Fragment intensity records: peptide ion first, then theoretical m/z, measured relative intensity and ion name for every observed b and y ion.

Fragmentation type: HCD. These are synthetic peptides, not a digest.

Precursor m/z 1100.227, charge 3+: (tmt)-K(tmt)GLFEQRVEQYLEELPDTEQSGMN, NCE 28
133.061 [5](y1)  264.101 [3](y2)  321.123 [2](y3)  408.155 [5](y4)
536.213 [6](y5)  665.256 [3](y6)  766.304 [2](y7)  773.461 [5](b9 2+)
837.491 [8](b10 2+)  919.022 [9](b11 2+)  975.564 [13](b12 2+)  978.383 [24](y9)
1040.086 [20](b13 2+)  1104.607 [41](b14 2+)  1161.149 [100](b15 2+)  1267.189 [14](b17 2+)
1317.713 [5](b18 2+)  1382.234 [16](b19 2+)  1446.263 [8](b20 2+)

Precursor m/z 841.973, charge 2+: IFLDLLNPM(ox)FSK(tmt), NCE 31
261.160 [22](b2)  374.244 [5](b3)  376.276 [15](y1)  463.308 [11](y2)
484.757 [5](y6 2+)  489.271 [38](b4)  602.355 [25](b5)  610.376 [15](y3)
715.439 [9](b6)  757.412 [6](y4)  829.482 [5](b7)  854.464 [100](y5)
968.507 [40](y6)  1081.591 [18](y7)

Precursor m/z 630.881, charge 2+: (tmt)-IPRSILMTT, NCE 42
120.066 [26](y1)  221.113 [20](y2)  342.224 [28](b4 2+)  343.254 [100](b1)
398.766 [25](b5 2+)  455.308 [34](b6 2+)  520.828 [20](b7 2+)  571.352 [24](b8 2+)
683.440 [13](b4)  796.524 [15](b5)  909.608 [28](b6)  918.508 [68](y8)
1040.649 [20](b7)

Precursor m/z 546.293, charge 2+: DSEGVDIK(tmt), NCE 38
203.066 [20](b2)  332.109 [5](b3)  376.276 [93](y1)  389.130 [20](b4)
488.199 [1](b5)  489.360 [65](y2)  604.387 [100](y3)  703.455 [11](y4)
760.477 [30](y5)  889.519 [2](y6)

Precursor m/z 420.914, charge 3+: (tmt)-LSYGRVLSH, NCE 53
156.077 [100](y1)  243.109 [17](y2)  343.254 [46](b1)  356.193 [2](y3)
403.740 [7](b5 2+)  430.286 [50](b2)  593.350 [12](b3)  650.371 [14](b4)

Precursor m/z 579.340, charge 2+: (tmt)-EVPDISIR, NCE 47
175.119 [100](y1)  288.203 [5](y2)  359.213 [56](b1)  375.235 [5](y3)
458.281 [30](b2)  488.319 [39](y4)  555.334 [1](b3)  603.346 [2](y5)
670.361 [33](b4)  700.399 [5](y6)  783.445 [2](b5)  870.477 [2](b6)
983.561 [1](b7)

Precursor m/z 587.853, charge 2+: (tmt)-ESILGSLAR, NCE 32
175.119 [46](y1)  246.156 [2](y2)  359.213 [20](b1)  446.245 [14](b2)
503.294 [12](y5)  559.329 [33](b3)  616.378 [17](y6)  672.413 [21](b4)
729.434 [32](b5)  816.494 [100](y8)  929.551 [32](b7)  1000.588 [40](b8)

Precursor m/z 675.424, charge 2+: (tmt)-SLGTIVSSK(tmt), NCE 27
317.202 [57](b1)  376.276 [53](y1)  430.286 [68](b2)  463.308 [33](y2)
487.308 [26](b3)  550.340 [83](y3)  588.355 [48](b4)  649.408 [100](y4)
701.440 [90](b5)  762.492 [44](y5)  800.508 [64](b6)  863.540 [25](y6)
887.540 [22](b7)  920.561 [51](y7)  974.572 [10](b8)  1033.646 [31](y8)

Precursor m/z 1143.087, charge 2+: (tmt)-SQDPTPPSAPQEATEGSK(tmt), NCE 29
317.202 [3](b1)  376.276 [6](y1)  445.261 [6](b2)  520.329 [14](y3)
560.288 [100](b3)  649.372 [3](y4)  750.419 [6](y5)  758.388 [42](b5)
764.396 [22](y13 2+)  821.457 [8](y6)  950.499 [3](y7)  1039.526 [6](b8)
1110.563 [17](b9)  1175.611 [36](y9)  1246.648 [8](y10)  1333.680 [3](y11)
1430.732 [8](y12)  1464.717 [3](b12)  1527.785 [47](y13)  1725.886 [39](y15)
1765.844 [3](b15)

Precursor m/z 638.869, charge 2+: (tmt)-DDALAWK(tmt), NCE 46
345.197 [25](b1)  376.276 [27](y1)  460.224 [100](b2)  531.261 [58](b3)
562.355 [17](y2)  633.392 [11](y3)  644.345 [41](b4)  715.382 [19](b5)
746.476 [2](y4)  817.513 [3](y5)  932.540 [1](y6)

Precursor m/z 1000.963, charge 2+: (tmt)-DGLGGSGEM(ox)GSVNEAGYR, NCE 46
175.119 [71](y1)  338.182 [11](y2)  345.197 [100](b1)  395.204 [16](y3)
402.219 [90](b2)  466.241 [75](y4)  515.303 [42](b3)  572.324 [33](b4)
595.283 [9](y5)  629.346 [32](b5)  709.326 [9](y6)  716.378 [25](b6)
773.399 [28](b7)  808.395 [18](y7)  895.427 [7](y8)  902.442 [33](b8)
952.448 [21](y9)